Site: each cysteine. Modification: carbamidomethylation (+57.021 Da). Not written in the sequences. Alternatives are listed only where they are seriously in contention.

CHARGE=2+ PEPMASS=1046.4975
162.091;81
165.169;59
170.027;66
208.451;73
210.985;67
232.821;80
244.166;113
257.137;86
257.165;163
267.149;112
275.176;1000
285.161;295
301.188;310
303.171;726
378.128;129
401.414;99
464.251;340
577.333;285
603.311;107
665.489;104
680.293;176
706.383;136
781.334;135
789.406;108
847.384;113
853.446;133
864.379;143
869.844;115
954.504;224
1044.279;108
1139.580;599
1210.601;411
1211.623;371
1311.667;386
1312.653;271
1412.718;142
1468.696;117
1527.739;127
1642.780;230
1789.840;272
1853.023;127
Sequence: (+42.01)-IFFDDTTAGQTFELYGPK (confidence 70%)
Peaks accounted for:
244.166	y2
275.176	a2
285.161	b2-H2O
301.188	y3
303.171	b2
378.128	int FDD
464.251	y4
577.333	y5
680.293	b5
706.383	y6
781.334	b6
853.446	y7
864.379	b7-H2O
954.504	y8
1139.580	y10
1210.601	y11
1311.667	y12
1412.718	y13
1527.739	y14
1642.780	y15
1789.840	y16

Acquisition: Sample species: Fusarium graminearum. Conditions of this sample: extract: stress granule-enriched fraction. The proteins underwent trypsin digestion. Instrument for these spectra: Q Exactive.